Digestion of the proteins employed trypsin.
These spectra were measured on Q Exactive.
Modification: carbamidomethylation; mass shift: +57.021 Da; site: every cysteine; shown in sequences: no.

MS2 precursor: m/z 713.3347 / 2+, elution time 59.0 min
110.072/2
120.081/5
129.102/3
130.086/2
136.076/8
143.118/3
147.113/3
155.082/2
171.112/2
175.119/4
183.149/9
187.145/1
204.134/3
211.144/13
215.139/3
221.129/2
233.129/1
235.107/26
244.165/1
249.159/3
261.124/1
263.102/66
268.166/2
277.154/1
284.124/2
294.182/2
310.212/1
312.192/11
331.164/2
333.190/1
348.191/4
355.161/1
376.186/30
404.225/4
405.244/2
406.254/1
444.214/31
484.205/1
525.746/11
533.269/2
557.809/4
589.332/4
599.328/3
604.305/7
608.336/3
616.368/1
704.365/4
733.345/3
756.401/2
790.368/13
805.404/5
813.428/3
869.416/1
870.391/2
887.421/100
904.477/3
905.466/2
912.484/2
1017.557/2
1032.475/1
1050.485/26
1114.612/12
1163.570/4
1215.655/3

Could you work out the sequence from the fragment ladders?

The precursor has m/z 713.3347 and charge 2+, which gives a neutral mass of 1424.655 Da.

Series: y; read from: C-terminus; start: water plus a proton (19.018):
y1 175.119: +156.101 = R
y3 333.190: +158.071 = a gap that may be A + S, or G + T (this step gives no order)
y4 404.225: +71.035 = A
y5 533.269: +129.044 = E
y6 604.305: +71.036 = A
y7 733.345: +129.040 = E
y8 790.368: +57.023 = G
y9 887.421: +97.053 = P
y10 1050.485: +163.064 = Y
y11 1163.570: +113.085 = L/I
MH+ minus the last y ion: 262.09 = a gap that may be D + F, or M + M (this step gives no order)

Start at 1.007 (a proton) and follow the b series from the N-terminus:
b2 263.102: +262.095 = a gap that may be D + F, or M + M (this step gives no order)
b3 376.186: +113.084 = L/I

Combined: [262.095 Da]LYPGEAEA[158.071 Da]R. These steps give only the mass of each gap. Each L may be isoleucine.

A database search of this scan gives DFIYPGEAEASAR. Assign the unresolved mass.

262.095 = DF (calculated 262.095)
158.071 = SA (calculated 158.069)
The whole peptide comes to 1424.657 Da, against 1424.655 measured.

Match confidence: 99%
Peak annotations: y(9) at 887.421; b(2) at 263.102; y(9)++ at 444.214; b(3) at 376.186; y(10) at 1050.485; a(2) at 235.107; y(8) at 790.368; y(10)++ at 525.746; Imm-Y at 136.076; y(6) at 604.305; Imm-F at 120.081; y(1) at 175.119; y(4) at 404.225; a(3) at 348.191; y(11) at 1163.570; int. IY-CO at 249.159; y(7) at 733.345; int. PGE at 284.124; y(5) at 533.269; y(9)-NH3 at 870.391; int. PG at 155.082; y(3) at 333.190; int. YP-CO at 233.129; int. PGEA at 355.161; y(10)-H2O at 1032.475; int. IY at 277.154; y(9)-H2O at 869.416; int. YP at 261.124; int. PGEAE at 484.205